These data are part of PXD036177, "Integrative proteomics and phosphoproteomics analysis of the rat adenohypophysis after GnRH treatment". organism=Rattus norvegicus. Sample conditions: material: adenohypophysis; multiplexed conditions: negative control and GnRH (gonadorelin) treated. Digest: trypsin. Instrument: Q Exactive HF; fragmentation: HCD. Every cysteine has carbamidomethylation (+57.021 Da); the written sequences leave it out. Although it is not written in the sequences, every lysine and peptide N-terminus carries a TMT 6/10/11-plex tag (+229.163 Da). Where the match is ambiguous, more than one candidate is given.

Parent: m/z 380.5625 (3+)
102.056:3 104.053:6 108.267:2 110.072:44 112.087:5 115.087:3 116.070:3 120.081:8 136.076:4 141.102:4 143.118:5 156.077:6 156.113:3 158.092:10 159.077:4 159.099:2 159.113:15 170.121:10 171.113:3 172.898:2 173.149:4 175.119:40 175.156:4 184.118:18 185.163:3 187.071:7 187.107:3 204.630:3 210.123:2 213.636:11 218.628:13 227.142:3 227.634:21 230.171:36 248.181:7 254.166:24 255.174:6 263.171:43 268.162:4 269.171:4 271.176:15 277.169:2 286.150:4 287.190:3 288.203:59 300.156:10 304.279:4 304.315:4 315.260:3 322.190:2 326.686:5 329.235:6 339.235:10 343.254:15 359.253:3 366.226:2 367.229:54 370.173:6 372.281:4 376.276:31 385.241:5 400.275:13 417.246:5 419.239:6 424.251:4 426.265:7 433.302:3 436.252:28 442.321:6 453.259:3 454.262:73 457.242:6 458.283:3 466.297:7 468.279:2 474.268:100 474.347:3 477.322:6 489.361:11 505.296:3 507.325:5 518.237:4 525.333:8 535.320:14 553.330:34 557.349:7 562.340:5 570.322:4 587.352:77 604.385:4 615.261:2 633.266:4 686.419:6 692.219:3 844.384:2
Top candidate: HSVIGELR [0.99]
Mods: only the fixed ones; Formula: C47[13C]4H87N14[15N]O14; Theoretical neutral mass: 1138.6661 Da; Error: -0.4 ppm; Intensity explained: 67%; Bond coverage: 7 of 7; Species: Rattus norvegicus; Neutral mass: 1138.666 Da; Order not shown by the fragments: none
Explained peaks: immonium E = 102.056, immonium H = 110.072, immonium R-NH3 = 112.087, IG-CO internal = 143.118, y1-NH3 = 158.092, GE-CO internal = 159.077, SV-CO internal = 159.113, IG internal = 171.113, y1 = 175.119, b1^2 = 184.118, GE internal = 187.071, SV internal = 187.107, b2-H2O^2 = 218.628, b2^2 = 227.634, intact tag = 230.171, b3-H2O^2 = 268.162, y2-NH3 = 271.176, b3^2 = 277.169, y2 = 288.203, IGE internal = 300.156, a1 = 339.235, b1 = 367.229, y3 = 417.246, a2 = 426.265, b2-H2O = 436.252, b2 = 454.262, y4-NH3 = 457.242, y4 = 474.268, a3 = 525.333, b3-H2O = 535.320, b3 = 553.330, y5-NH3 = 570.322, y5 = 587.352, y6 = 686.419